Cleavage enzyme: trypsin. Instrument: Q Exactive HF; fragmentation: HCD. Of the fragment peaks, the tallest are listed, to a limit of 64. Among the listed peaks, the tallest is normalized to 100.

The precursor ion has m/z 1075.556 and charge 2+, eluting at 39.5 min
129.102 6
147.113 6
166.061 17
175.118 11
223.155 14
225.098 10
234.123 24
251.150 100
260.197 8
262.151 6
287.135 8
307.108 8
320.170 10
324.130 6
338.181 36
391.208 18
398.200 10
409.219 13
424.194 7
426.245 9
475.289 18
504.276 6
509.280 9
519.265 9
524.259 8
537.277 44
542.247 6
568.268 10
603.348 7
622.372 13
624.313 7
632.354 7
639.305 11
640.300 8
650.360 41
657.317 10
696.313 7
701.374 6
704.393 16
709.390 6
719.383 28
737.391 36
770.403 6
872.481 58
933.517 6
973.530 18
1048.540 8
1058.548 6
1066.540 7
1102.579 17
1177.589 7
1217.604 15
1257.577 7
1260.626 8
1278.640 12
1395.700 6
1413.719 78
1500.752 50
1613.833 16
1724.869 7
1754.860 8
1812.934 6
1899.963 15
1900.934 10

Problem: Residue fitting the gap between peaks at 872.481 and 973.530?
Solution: The gap comes to 101.049. The residue that fits is threonine (T), residue mass 101.048.

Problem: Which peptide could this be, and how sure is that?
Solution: LHSAQLSPVDETPATQSQLK, 99%

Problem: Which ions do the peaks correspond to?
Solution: 147.113 is y1, 260.197 is y2, 475.289 is y4, 603.348 is y5, 704.393 is y6, 872.481 is y8, 973.530 is y9, 1102.579 is y10, 1217.604 is y11, 1413.719 is y13, 1500.752 is y14, 1613.833 is y15, 1812.934 is y17, 1899.963 is y18, 251.150 is b2, 338.181 is b3, 409.219 is b4, 537.277 is b5, 650.360 is b6, 737.391 is b7, 933.517 is b9, 1048.540 is b10, 1177.589 is b11, 1278.640 is b12, 129.102 is y1-H2O, 1395.700 is y13-H2O, 1724.869 is y16-NH3, 320.170 is b3-H2O, 391.208 is b4-H2O, 519.265 is b5-H2O, 632.354 is b6-H2O, 719.383 is b7-H2O, 1260.626 is b12-H2O, 223.155 is a2, 509.280 is a5, 1066.540 is p-H2O++, 225.098 is HS internal, 287.135 is SAQ internal, 398.200 is PATQ internal, 424.194 is HSAQ internal, 542.247 is PVDET internal